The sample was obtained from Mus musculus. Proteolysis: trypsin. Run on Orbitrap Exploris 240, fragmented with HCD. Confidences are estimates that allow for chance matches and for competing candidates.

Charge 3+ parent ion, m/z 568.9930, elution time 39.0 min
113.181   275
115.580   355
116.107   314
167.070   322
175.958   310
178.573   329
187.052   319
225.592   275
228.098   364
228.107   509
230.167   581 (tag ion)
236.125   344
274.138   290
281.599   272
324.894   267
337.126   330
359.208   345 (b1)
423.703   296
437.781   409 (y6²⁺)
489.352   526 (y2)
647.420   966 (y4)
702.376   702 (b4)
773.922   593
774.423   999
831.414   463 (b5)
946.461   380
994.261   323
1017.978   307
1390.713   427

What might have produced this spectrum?
[+229.1629]-EITEEARGTLK[+229.1629] (confident)

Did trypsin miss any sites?
Number missed: 1, directly after R7.